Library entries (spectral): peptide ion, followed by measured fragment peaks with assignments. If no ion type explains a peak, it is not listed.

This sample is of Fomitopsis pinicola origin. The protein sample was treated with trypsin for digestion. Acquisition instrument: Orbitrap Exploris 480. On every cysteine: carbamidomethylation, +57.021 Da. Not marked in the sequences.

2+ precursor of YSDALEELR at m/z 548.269
136.076 100 imm(Y)
175.119 13 y1
223.108 21 a2
288.203 6 y2
348.119 6 b3-H2O
546.289 7 y4
659.372 13 y5
730.411 22 y6
845.442 37 y7
932.470 31 y8
Confidence: confident

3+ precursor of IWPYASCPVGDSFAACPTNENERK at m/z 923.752
120.081 36 imm(F)
133.043 24 imm(C(cam))
159.092 20 imm(W)
233.129 36 int. PY-CO
261.124 27 int. PY
272.176 46 a2
300.170 38 b2
303.213 14 y2
332.161 26 int. PYA
369.176 11 int. PVGD
494.241 25 y8++
579.223 21 int. PYASC
675.339 10 y5
789.385 12 y6
946.438 40 y17++
987.487 100 y8
1026.455 17 y18++
1069.968 18 y19++
1105.493 15 y20++
1147.504 34 y9
1218.562 30 y10
1235.554 31 y22++
1289.593 18 y11
1523.709 10 y13
1524.702 13 y13 13C
1695.745 16 y15
1891.843 15 y17
Confidence: confident

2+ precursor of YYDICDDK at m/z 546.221
129.102 17 y1-H2O
130.086 7 y1-NH3
133.043 28 imm(C(cam))
136.076 100 imm(Y)
147.113 18 y1
262.141 12 y2
299.140 26 a2
537.196 12 y4
650.283 8 y5
765.302 25 y6
928.366 11 y7
Confidence: confident